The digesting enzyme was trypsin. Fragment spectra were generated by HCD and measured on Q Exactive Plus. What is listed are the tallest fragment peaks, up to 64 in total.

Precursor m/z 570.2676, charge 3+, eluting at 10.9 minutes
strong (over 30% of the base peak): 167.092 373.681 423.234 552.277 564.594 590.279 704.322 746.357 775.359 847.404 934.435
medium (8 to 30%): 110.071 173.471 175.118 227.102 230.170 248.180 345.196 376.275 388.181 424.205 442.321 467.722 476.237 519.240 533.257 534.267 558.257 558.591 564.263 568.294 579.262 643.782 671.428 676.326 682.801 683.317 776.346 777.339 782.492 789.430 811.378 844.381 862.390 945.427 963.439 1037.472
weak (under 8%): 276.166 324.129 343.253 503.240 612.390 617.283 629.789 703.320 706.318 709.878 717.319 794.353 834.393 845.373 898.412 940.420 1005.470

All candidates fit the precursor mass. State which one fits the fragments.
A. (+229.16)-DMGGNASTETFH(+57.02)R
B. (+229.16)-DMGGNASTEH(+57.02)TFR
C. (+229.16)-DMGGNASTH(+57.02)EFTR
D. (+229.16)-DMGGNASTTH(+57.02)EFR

C, sequence (+229.16)-DMGGNASTH(+57.02)EFTR. Matched b and y ions: 19 for A, 21 for B, 25 for C and 20 for D.

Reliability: 0.90
Peaks accounted for:
mz,ion
110.071,H immonium
175.118,y1
230.170,cleaved tag
276.166,y2
324.129,H(+57.02)E internal
345.196,b1
373.681,y5++
423.234,y3
424.205,y6++
467.722,y7++
476.237,b2
503.240,y8++
533.257,b3
534.267,y4-H2O
552.277,y4
564.263,prec-H2O+++
564.594,prec-NH3+++
579.262,b9++
590.279,b4
617.283,y11++
643.782,b10++
676.326,a5
682.801,y12++
704.322,b5
717.319,b11++
746.357,y5
775.359,b6
834.393,a7
844.381,b7-H2O
847.404,y6
862.390,b7
934.435,y7
945.427,b8-H2O
963.439,b8
1005.470,y8